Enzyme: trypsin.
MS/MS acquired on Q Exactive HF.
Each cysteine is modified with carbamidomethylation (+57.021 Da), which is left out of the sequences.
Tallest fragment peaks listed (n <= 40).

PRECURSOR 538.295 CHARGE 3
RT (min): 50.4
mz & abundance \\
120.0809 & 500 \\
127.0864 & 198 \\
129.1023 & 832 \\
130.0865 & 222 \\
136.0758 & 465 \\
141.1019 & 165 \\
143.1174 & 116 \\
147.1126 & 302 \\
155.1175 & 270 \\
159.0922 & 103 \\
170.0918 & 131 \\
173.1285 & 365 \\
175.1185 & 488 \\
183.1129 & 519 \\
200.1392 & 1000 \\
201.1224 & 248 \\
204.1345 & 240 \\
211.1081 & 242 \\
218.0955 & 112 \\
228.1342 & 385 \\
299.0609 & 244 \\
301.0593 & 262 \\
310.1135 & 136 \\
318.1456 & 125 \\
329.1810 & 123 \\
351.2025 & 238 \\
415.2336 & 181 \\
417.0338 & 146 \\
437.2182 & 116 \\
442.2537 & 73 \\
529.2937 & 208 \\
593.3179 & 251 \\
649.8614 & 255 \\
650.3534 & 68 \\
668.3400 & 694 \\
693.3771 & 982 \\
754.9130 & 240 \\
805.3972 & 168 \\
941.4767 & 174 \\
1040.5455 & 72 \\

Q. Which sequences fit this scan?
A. NLSLQVEQEIQRR (prob. 99%)

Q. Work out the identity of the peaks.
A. {"175.12": "y(1)", "200.14": "a(2)", "211.11": "b(2)-NH3", "228.13": "b(2)", "329.18": "internal SLQ", "351.20": "y(5)++", "415.23": "y(6)++", "442.25": "y(3)-NH3", "529.29": "y(8)++", "593.32": "y(9)++", "649.86": "y(10)++", "693.38": "y(11)++", "941.48": "y(7)-NH3", "1040.55": "y(8)-NH3"}